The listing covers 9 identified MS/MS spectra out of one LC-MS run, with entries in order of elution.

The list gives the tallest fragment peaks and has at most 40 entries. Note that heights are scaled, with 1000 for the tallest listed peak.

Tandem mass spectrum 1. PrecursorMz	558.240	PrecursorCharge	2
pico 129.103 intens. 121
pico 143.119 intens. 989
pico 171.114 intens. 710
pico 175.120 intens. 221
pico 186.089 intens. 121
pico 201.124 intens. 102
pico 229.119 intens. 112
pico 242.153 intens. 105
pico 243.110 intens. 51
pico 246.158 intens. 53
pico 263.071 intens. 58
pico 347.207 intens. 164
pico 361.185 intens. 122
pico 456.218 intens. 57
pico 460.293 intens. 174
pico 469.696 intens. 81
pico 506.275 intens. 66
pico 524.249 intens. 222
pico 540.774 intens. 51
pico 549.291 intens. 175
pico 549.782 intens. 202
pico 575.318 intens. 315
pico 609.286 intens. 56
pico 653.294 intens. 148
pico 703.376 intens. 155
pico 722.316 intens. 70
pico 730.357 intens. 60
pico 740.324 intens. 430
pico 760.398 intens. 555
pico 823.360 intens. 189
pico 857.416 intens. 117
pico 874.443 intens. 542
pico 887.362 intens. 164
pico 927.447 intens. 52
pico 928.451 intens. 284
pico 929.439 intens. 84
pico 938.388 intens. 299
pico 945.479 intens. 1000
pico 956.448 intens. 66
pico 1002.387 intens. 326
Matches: {"IDM[Oxidation]SEYGER": "99%"}
Calculated mass: 1114.4601 Da | Backbone bonds with an ion: 7 of 8
Identified fragments:
pico 129.103 intens. 121 (unknown)
pico 143.119 intens. 989 (unknown)
pico 171.114 intens. 710 (unknown)
pico 175.120 intens. 221 (y1)
pico 186.089 intens. 121 (unknown)
pico 201.124 intens. 102 (a2)
pico 229.119 intens. 112 (b2)
pico 242.153 intens. 105 (unknown)
pico 243.110 intens. 51 (unknown)
pico 246.158 intens. 53 (unknown)
pico 263.071 intens. 58 (unknown)
pico 347.207 intens. 164 (unknown)
pico 361.185 intens. 122 (y3)
pico 456.218 intens. 57 (unknown)
pico 460.293 intens. 174 (unknown)
pico 469.696 intens. 81 (unknown)
pico 506.275 intens. 66 (unknown)
pico 524.249 intens. 222 (y4)
pico 540.774 intens. 51 (unknown)
pico 549.291 intens. 175 (unknown)
pico 549.782 intens. 202 (unknown)
pico 575.318 intens. 315 (unknown)
pico 609.286 intens. 56 (unknown)
pico 653.294 intens. 148 (y5)
pico 703.376 intens. 155 (unknown)
pico 722.316 intens. 70 (y6-H2O)
pico 730.357 intens. 60 (unknown)
pico 740.324 intens. 430 (y6)
pico 760.398 intens. 555 (unknown)
pico 823.360 intens. 189 (y7-CH4SO)
pico 857.416 intens. 117 (unknown)
pico 874.443 intens. 542 (unknown)
pico 887.362 intens. 164 (y7)
pico 927.447 intens. 52 (unknown)
pico 928.451 intens. 284 (unknown)
pico 929.439 intens. 84 (unknown)
pico 938.388 intens. 299 (y8-CH4SO)
pico 945.479 intens. 1000 (unknown)
pico 956.448 intens. 66 (unknown)
pico 1002.387 intens. 326 (y8)
Likely co-fragmented peptide: AVANGQDLTAR/2 at m/z 558.30, with b2 171.114, b3 242.153, y2 246.158, y3 347.207, y4 460.293, y5 575.318, y6 703.376, y7 760.398, y8 874.443, y9 945.479

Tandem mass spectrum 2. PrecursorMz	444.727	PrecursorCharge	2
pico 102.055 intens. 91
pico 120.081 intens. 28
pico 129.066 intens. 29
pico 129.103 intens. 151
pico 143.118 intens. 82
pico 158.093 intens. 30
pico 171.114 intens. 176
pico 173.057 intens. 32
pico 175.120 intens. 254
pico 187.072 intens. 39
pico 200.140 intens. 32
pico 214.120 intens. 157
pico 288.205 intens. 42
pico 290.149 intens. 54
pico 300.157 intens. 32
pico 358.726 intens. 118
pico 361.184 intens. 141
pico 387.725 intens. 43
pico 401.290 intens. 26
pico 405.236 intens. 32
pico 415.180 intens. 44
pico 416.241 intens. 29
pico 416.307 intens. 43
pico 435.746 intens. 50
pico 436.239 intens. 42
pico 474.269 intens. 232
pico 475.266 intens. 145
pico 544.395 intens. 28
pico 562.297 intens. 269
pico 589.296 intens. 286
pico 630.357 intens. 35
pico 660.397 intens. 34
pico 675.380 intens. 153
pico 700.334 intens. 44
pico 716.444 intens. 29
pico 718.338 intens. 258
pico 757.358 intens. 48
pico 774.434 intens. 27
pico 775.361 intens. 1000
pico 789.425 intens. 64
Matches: {"LGEDLADR": "99%"}
Calculated mass: 887.4349 Da | Backbone bonds with an ion: 7 of 7
Identified fragments:
pico 102.055 intens. 91 (immonium E)
pico 120.081 intens. 28 (unknown)
pico 129.066 intens. 29 (unknown)
pico 129.103 intens. 151 (unknown)
pico 143.118 intens. 82 (a2)
pico 158.093 intens. 30 (y1-NH3)
pico 171.114 intens. 176 (b2)
pico 173.057 intens. 32 (unknown)
pico 175.120 intens. 254 (y1)
pico 187.072 intens. 39 (internal GE)
pico 200.140 intens. 32 (unknown)
pico 214.120 intens. 157 (unknown)
pico 288.205 intens. 42 (unknown)
pico 290.149 intens. 54 (y2)
pico 300.157 intens. 32 (b3)
pico 358.726 intens. 118 (unknown)
pico 361.184 intens. 141 (y3)
pico 387.725 intens. 43 (unknown)
pico 401.290 intens. 26 (unknown)
pico 405.236 intens. 32 (unknown)
pico 415.180 intens. 44 (b4)
pico 416.241 intens. 29 (unknown)
pico 416.307 intens. 43 (unknown)
pico 435.746 intens. 50 (unknown)
pico 436.239 intens. 42 (unknown)
pico 474.269 intens. 232 (y4)
pico 475.266 intens. 145 (unknown)
pico 544.395 intens. 28 (unknown)
pico 562.297 intens. 269 (unknown)
pico 589.296 intens. 286 (y5)
pico 630.357 intens. 35 (unknown)
pico 660.397 intens. 34 (unknown)
pico 675.380 intens. 153 (unknown)
pico 700.334 intens. 44 (y6-H2O)
pico 716.444 intens. 29 (unknown)
pico 718.338 intens. 258 (y6)
pico 757.358 intens. 48 (unknown)
pico 774.434 intens. 27 (unknown)
pico 775.361 intens. 1000 (y7)
pico 789.425 intens. 64 (unknown)

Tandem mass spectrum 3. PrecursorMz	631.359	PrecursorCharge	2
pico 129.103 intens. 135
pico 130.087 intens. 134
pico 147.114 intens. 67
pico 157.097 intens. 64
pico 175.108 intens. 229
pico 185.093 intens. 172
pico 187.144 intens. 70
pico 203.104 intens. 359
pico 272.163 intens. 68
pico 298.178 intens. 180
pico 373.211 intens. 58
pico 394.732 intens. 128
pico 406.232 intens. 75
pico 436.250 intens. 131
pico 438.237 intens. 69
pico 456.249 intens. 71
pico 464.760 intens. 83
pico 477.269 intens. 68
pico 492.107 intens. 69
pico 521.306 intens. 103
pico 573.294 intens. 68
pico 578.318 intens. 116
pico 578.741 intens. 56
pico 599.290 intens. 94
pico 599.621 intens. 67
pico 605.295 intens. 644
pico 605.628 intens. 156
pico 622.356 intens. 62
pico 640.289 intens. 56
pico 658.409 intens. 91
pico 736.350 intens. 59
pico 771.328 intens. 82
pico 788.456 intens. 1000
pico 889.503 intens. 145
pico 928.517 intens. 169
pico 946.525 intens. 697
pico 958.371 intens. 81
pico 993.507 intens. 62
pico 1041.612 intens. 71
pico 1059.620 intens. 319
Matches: {"TTIGTPLTASATK": "99%"}
Calculated mass: 1260.6925 Da | Backbone bonds with an ion: 8 of 12
Identified fragments:
pico 129.103 intens. 135 (y1-H2O)
pico 130.087 intens. 134 (y1-NH3)
pico 147.114 intens. 67 (y1)
pico 157.097 intens. 64 (unknown)
pico 175.108 intens. 229 (a2)
pico 185.093 intens. 172 (b2-H2O)
pico 187.144 intens. 70 (unknown)
pico 203.104 intens. 359 (b2)
pico 272.163 intens. 68 (internal TIG)
pico 298.178 intens. 180 (b3-H2O)
pico 373.211 intens. 58 (b4)
pico 394.732 intens. 128 (y8^2)
pico 406.232 intens. 75 (y4)
pico 436.250 intens. 131 (y9-H2O^2)
pico 438.237 intens. 69 (unknown)
pico 456.249 intens. 71 (b5-H2O)
pico 464.760 intens. 83 (y10-H2O^2)
pico 477.269 intens. 68 (y5)
pico 492.107 intens. 69 (unknown)
pico 521.306 intens. 103 (y11-H2O^2)
pico 573.294 intens. 68 (unknown)
pico 578.318 intens. 116 (y6)
pico 578.741 intens. 56 (unknown)
pico 599.290 intens. 94 (unknown)
pico 599.621 intens. 67 (unknown)
pico 605.295 intens. 644 (unknown)
pico 605.628 intens. 156 (unknown)
pico 622.356 intens. 62 (prec-H2O^2)
pico 640.289 intens. 56 (unknown)
pico 658.409 intens. 91 (unknown)
pico 736.350 intens. 59 (unknown)
pico 771.328 intens. 82 (unknown)
pico 788.456 intens. 1000 (y8)
pico 889.503 intens. 145 (y9)
pico 928.517 intens. 169 (y10-H2O)
pico 946.525 intens. 697 (y10)
pico 958.371 intens. 81 (unknown)
pico 993.507 intens. 62 (unknown)
pico 1041.612 intens. 71 (unknown)
pico 1059.620 intens. 319 (y11)

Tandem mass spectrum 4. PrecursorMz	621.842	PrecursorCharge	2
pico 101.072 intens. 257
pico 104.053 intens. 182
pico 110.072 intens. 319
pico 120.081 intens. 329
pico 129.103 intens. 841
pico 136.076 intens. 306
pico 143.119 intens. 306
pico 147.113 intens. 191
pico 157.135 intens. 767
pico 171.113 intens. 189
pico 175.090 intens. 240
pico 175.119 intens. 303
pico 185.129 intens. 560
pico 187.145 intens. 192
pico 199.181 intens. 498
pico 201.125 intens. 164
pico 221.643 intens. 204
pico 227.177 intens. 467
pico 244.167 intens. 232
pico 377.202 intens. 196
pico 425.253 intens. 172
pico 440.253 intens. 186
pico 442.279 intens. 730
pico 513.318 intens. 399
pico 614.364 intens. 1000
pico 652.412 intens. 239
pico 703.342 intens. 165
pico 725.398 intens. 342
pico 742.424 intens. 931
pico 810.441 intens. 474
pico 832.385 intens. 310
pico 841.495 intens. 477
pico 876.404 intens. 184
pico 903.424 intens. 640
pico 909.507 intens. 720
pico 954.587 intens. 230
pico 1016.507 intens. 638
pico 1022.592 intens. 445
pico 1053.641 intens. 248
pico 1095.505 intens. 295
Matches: {"ILLAEDDAINR": "99%"}
Calculated mass: 1241.6616 Da | Backbone bonds with an ion: 5 of 10
Identified fragments:
pico 101.072 intens. 257 (unknown)
pico 104.053 intens. 182 (unknown)
pico 110.072 intens. 319 (unknown)
pico 120.081 intens. 329 (unknown)
pico 129.103 intens. 841 (unknown)
pico 136.076 intens. 306 (unknown)
pico 143.119 intens. 306 (unknown)
pico 147.113 intens. 191 (unknown)
pico 157.135 intens. 767 (unknown)
pico 171.113 intens. 189 (unknown)
pico 175.090 intens. 240 (unknown)
pico 175.119 intens. 303 (y1)
pico 185.129 intens. 560 (unknown)
pico 187.145 intens. 192 (unknown)
pico 199.181 intens. 498 (a2)
pico 201.125 intens. 164 (unknown)
pico 221.643 intens. 204 (unknown)
pico 227.177 intens. 467 (b2)
pico 244.167 intens. 232 (unknown)
pico 377.202 intens. 196 (unknown)
pico 425.253 intens. 172 (unknown)
pico 440.253 intens. 186 (unknown)
pico 442.279 intens. 730 (unknown)
pico 513.318 intens. 399 (unknown)
pico 614.364 intens. 1000 (unknown)
pico 652.412 intens. 239 (unknown)
pico 703.342 intens. 165 (y6)
pico 725.398 intens. 342 (unknown)
pico 742.424 intens. 931 (unknown)
pico 810.441 intens. 474 (unknown)
pico 832.385 intens. 310 (y7)
pico 841.495 intens. 477 (unknown)
pico 876.404 intens. 184 (unknown)
pico 903.424 intens. 640 (y8)
pico 909.507 intens. 720 (unknown)
pico 954.587 intens. 230 (unknown)
pico 1016.507 intens. 638 (y9)
pico 1022.592 intens. 445 (unknown)
pico 1053.641 intens. 248 (unknown)
pico 1095.505 intens. 295 (unknown)

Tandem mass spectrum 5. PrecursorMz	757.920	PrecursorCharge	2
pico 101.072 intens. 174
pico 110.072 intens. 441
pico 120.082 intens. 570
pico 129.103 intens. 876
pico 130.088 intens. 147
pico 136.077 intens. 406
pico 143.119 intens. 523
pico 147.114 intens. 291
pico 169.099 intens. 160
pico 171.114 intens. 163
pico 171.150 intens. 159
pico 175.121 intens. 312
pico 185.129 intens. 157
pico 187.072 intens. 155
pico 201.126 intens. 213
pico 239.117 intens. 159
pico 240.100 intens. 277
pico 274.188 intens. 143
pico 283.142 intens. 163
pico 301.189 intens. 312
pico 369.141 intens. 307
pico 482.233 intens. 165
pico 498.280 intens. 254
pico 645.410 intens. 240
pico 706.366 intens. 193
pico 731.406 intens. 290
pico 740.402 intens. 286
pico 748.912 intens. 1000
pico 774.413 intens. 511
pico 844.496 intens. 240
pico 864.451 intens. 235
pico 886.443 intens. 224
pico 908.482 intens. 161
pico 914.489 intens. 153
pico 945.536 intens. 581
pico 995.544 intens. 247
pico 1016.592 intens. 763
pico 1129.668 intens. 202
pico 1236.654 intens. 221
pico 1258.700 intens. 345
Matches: {"QQELATLVETAGVR": "99%"}
Calculated mass: 1513.8100 Da | Backbone bonds with an ion: 8 of 13
Identified fragments:
pico 101.072 intens. 174 (a1)
pico 110.072 intens. 441 (unknown)
pico 120.082 intens. 570 (unknown)
pico 129.103 intens. 876 (unknown)
pico 130.088 intens. 147 (unknown)
pico 136.077 intens. 406 (unknown)
pico 143.119 intens. 523 (unknown)
pico 147.114 intens. 291 (unknown)
pico 169.099 intens. 160 (unknown)
pico 171.114 intens. 163 (unknown)
pico 171.150 intens. 159 (unknown)
pico 175.121 intens. 312 (y1)
pico 185.129 intens. 157 (unknown)
pico 187.072 intens. 155 (unknown)
pico 201.126 intens. 213 (unknown)
pico 239.117 intens. 159 (b2-H2O)
pico 240.100 intens. 277 (b2-NH3)
pico 274.188 intens. 143 (y2)
pico 283.142 intens. 163 (unknown)
pico 301.189 intens. 312 (unknown)
pico 369.141 intens. 307 (b3-NH3)
pico 482.233 intens. 165 (b4-NH3)
pico 498.280 intens. 254 (unknown)
pico 645.410 intens. 240 (unknown)
pico 706.366 intens. 193 (unknown)
pico 731.406 intens. 290 (y7)
pico 740.402 intens. 286 (unknown)
pico 748.912 intens. 1000 (prec-H2O^2)
pico 774.413 intens. 511 (unknown)
pico 844.496 intens. 240 (y8)
pico 864.451 intens. 235 (unknown)
pico 886.443 intens. 224 (unknown)
pico 908.482 intens. 161 (unknown)
pico 914.489 intens. 153 (unknown)
pico 945.536 intens. 581 (y9)
pico 995.544 intens. 247 (unknown)
pico 1016.592 intens. 763 (y10)
pico 1129.668 intens. 202 (y11)
pico 1236.654 intens. 221 (unknown)
pico 1258.700 intens. 345 (y12)

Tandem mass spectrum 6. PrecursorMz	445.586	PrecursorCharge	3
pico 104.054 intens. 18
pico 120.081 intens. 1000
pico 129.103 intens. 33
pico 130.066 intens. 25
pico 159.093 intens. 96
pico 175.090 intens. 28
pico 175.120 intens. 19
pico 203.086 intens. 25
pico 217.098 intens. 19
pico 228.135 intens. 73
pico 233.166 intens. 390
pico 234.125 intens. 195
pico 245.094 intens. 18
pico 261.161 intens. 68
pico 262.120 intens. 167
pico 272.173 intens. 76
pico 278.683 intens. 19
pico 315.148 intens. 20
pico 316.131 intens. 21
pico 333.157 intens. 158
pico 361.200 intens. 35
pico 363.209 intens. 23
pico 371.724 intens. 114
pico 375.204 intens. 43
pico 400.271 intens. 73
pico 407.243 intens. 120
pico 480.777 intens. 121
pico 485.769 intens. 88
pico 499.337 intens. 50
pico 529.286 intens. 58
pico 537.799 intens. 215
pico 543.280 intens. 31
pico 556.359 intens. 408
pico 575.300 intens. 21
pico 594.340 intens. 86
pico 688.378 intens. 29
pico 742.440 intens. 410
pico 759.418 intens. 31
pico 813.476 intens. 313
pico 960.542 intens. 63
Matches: {"FLNFAWGVKPR": "99%"}
Calculated mass: 1333.7295 Da | Backbone bonds with an ion: 10 of 10
Identified fragments:
pico 104.054 intens. 18 (unknown)
pico 120.081 intens. 1000 (immonium F)
pico 129.103 intens. 33 (unknown)
pico 130.066 intens. 25 (unknown)
pico 159.093 intens. 96 (immonium W)
pico 175.090 intens. 28 (unknown)
pico 175.120 intens. 19 (y1)
pico 203.086 intens. 25 (unknown)
pico 217.098 intens. 19 (unknown)
pico 228.135 intens. 73 (internal LN)
pico 233.166 intens. 390 (a2)
pico 234.125 intens. 195 (internal NF-CO)
pico 245.094 intens. 18 (unknown)
pico 261.161 intens. 68 (b2)
pico 262.120 intens. 167 (internal NF)
pico 272.173 intens. 76 (y2)
pico 278.683 intens. 19 (y5^2)
pico 315.148 intens. 20 (internal AWG)
pico 316.131 intens. 21 (unknown)
pico 333.157 intens. 158 (internal NFA)
pico 361.200 intens. 35 (unknown)
pico 363.209 intens. 23 (y6-NH3^2)
pico 371.724 intens. 114 (y6^2)
pico 375.204 intens. 43 (b3)
pico 400.271 intens. 73 (y3)
pico 407.243 intens. 120 (y7^2)
pico 480.777 intens. 121 (y8^2)
pico 485.769 intens. 88 (unknown)
pico 499.337 intens. 50 (y4)
pico 529.286 intens. 58 (y9-NH3^2)
pico 537.799 intens. 215 (y9^2)
pico 543.280 intens. 31 (unknown)
pico 556.359 intens. 408 (y5)
pico 575.300 intens. 21 (b5-H2O)
pico 594.340 intens. 86 (y10^2)
pico 688.378 intens. 29 (unknown)
pico 742.440 intens. 410 (y6)
pico 759.418 intens. 31 (unknown)
pico 813.476 intens. 313 (y7)
pico 960.542 intens. 63 (y8)

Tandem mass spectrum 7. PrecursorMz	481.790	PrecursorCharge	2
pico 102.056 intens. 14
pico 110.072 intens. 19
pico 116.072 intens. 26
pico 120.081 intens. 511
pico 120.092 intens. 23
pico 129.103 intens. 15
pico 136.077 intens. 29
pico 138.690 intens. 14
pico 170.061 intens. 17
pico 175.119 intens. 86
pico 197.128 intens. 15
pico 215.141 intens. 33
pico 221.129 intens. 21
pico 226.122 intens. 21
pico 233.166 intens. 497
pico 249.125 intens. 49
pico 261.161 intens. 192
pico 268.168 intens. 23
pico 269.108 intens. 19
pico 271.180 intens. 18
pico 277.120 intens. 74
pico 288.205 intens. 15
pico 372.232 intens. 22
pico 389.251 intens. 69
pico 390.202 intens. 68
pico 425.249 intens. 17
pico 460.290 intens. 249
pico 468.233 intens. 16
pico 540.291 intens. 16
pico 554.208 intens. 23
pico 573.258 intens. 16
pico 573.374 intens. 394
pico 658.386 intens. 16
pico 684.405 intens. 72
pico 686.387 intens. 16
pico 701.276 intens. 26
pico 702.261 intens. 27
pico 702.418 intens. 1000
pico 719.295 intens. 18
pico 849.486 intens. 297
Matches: {"LFELATLR": "99%"}
Calculated mass: 961.5597 Da | Backbone bonds with an ion: 7 of 7
Identified fragments:
pico 102.056 intens. 14 (immonium E)
pico 110.072 intens. 19 (unknown)
pico 116.072 intens. 26 (unknown)
pico 120.081 intens. 511 (immonium F)
pico 120.092 intens. 23 (unknown)
pico 129.103 intens. 15 (unknown)
pico 136.077 intens. 29 (unknown)
pico 138.690 intens. 14 (unknown)
pico 170.061 intens. 17 (unknown)
pico 175.119 intens. 86 (y1)
pico 197.128 intens. 15 (internal TL-H2O)
pico 215.141 intens. 33 (internal TL)
pico 221.129 intens. 21 (unknown)
pico 226.122 intens. 21 (unknown)
pico 233.166 intens. 497 (a2)
pico 249.125 intens. 49 (internal FE-CO)
pico 261.161 intens. 192 (b2)
pico 268.168 intens. 23 (unknown)
pico 269.108 intens. 19 (unknown)
pico 271.180 intens. 18 (y2-NH3)
pico 277.120 intens. 74 (internal FE)
pico 288.205 intens. 15 (y2)
pico 372.232 intens. 22 (unknown)
pico 389.251 intens. 69 (y3)
pico 390.202 intens. 68 (b3)
pico 425.249 intens. 17 (y7^2)
pico 460.290 intens. 249 (y4)
pico 468.233 intens. 16 (unknown)
pico 540.291 intens. 16 (unknown)
pico 554.208 intens. 23 (unknown)
pico 573.258 intens. 16 (unknown)
pico 573.374 intens. 394 (y5)
pico 658.386 intens. 16 (unknown)
pico 684.405 intens. 72 (y6-H2O)
pico 686.387 intens. 16 (unknown)
pico 701.276 intens. 26 (unknown)
pico 702.261 intens. 27 (unknown)
pico 702.418 intens. 1000 (y6)
pico 719.295 intens. 18 (unknown)
pico 849.486 intens. 297 (y7)

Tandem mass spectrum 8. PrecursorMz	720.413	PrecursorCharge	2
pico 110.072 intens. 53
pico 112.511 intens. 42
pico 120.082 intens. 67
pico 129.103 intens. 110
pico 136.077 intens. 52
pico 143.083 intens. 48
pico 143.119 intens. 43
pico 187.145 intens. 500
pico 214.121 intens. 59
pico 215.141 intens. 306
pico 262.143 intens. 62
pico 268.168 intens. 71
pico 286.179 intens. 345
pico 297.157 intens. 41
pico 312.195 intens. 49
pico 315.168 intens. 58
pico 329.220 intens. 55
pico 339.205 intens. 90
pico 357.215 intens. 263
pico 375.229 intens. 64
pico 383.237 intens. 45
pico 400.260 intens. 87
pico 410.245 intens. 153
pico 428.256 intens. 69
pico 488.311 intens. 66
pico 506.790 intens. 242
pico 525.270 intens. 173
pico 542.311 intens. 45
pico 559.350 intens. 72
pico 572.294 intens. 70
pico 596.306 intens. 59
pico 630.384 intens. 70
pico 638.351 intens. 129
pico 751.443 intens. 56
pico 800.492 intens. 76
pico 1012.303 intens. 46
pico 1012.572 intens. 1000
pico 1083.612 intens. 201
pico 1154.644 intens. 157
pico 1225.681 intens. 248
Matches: {"TLAAAPDAVAAIIDK": "99%"}
Calculated mass: 1438.8031 Da | Backbone bonds with an ion: 10 of 14
Identified fragments:
pico 110.072 intens. 53 (unknown)
pico 112.511 intens. 42 (unknown)
pico 120.082 intens. 67 (unknown)
pico 129.103 intens. 110 (y1-H2O)
pico 136.077 intens. 52 (unknown)
pico 143.083 intens. 48 (internal AA)
pico 143.119 intens. 43 (unknown)
pico 187.145 intens. 500 (a2)
pico 214.121 intens. 59 (internal AAA)
pico 215.141 intens. 306 (b2)
pico 262.143 intens. 62 (y2)
pico 268.168 intens. 71 (b3-H2O)
pico 286.179 intens. 345 (b3)
pico 297.157 intens. 41 (unknown)
pico 312.195 intens. 49 (unknown)
pico 315.168 intens. 58 (unknown)
pico 329.220 intens. 55 (a4)
pico 339.205 intens. 90 (b4-H2O)
pico 357.215 intens. 263 (b4)
pico 375.229 intens. 64 (y3)
pico 383.237 intens. 45 (unknown)
pico 400.260 intens. 87 (a5)
pico 410.245 intens. 153 (b5-H2O)
pico 428.256 intens. 69 (b5)
pico 488.311 intens. 66 (y4)
pico 506.790 intens. 242 (y10^2)
pico 525.270 intens. 173 (internal PDAVAA)
pico 542.311 intens. 45 (y11^2)
pico 559.350 intens. 72 (y5)
pico 572.294 intens. 70 (unknown)
pico 596.306 intens. 59 (unknown)
pico 630.384 intens. 70 (y6)
pico 638.351 intens. 129 (unknown)
pico 751.443 intens. 56 (unknown)
pico 800.492 intens. 76 (y8)
pico 1012.303 intens. 46 (unknown)
pico 1012.572 intens. 1000 (y10)
pico 1083.612 intens. 201 (y11)
pico 1154.644 intens. 157 (y12)
pico 1225.681 intens. 248 (y13)

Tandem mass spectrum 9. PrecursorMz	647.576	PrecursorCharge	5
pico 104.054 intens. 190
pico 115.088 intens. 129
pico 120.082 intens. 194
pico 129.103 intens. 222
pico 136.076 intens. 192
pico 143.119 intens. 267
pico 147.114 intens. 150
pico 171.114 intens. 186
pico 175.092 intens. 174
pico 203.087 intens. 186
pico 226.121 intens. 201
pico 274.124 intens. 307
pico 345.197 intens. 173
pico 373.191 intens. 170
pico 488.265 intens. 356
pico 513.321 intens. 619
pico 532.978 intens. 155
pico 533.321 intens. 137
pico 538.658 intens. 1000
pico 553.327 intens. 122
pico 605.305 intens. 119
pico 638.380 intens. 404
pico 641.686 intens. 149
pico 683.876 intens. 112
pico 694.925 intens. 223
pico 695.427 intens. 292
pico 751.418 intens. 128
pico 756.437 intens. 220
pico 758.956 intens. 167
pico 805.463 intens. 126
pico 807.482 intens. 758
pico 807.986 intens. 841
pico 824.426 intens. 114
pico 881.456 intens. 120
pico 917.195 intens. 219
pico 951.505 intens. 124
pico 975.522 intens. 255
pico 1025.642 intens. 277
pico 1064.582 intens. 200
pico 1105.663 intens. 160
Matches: {"MAAVLAEPRPELSALAPQLAVVHINPEKIR": "90%"}
Calculated mass: 3232.8118 Da | Backbone bonds with an ion: 9 of 29
Identified fragments:
pico 104.054 intens. 190 (immonium M)
pico 115.088 intens. 129 (unknown)
pico 120.082 intens. 194 (unknown)
pico 129.103 intens. 222 (unknown)
pico 136.076 intens. 192 (unknown)
pico 143.119 intens. 267 (internal AV-CO)
pico 147.114 intens. 150 (unknown)
pico 171.114 intens. 186 (internal AV)
pico 175.092 intens. 174 (a2)
pico 203.087 intens. 186 (b2)
pico 226.121 intens. 201 (internal PQ)
pico 274.124 intens. 307 (b3)
pico 345.197 intens. 173 (a4)
pico 373.191 intens. 170 (b4)
pico 488.265 intens. 356 (unknown)
pico 513.321 intens. 619 (unknown)
pico 532.978 intens. 155 (unknown)
pico 533.321 intens. 137 (unknown)
pico 538.658 intens. 1000 (y14^3)
pico 553.327 intens. 122 (y9^2)
pico 605.305 intens. 119 (unknown)
pico 638.380 intens. 404 (y11^2)
pico 641.686 intens. 149 (unknown)
pico 683.876 intens. 112 (unknown)
pico 694.925 intens. 223 (y12^2)
pico 695.427 intens. 292 (y12^2+i)
pico 751.418 intens. 128 (unknown)
pico 756.437 intens. 220 (y6)
pico 758.956 intens. 167 (y13^2)
pico 805.463 intens. 126 (unknown)
pico 807.482 intens. 758 (y14^2)
pico 807.986 intens. 841 (y14^2+i)
pico 824.426 intens. 114 (unknown)
pico 881.456 intens. 120 (unknown)
pico 917.195 intens. 219 (unknown)
pico 951.505 intens. 124 (unknown)
pico 975.522 intens. 255 (unknown)
pico 1025.642 intens. 277 (unknown)
pico 1064.582 intens. 200 (unknown)
pico 1105.663 intens. 160 (y9)

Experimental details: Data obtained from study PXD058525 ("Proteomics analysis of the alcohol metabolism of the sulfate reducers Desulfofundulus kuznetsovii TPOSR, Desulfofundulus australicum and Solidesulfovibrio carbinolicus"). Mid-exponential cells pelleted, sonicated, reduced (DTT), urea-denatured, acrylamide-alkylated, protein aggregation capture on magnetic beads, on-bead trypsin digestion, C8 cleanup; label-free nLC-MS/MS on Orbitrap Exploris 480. Proteolysis was carried out with trypsin. Data were collected with HCD fragmentation on Orbitrap Exploris 480.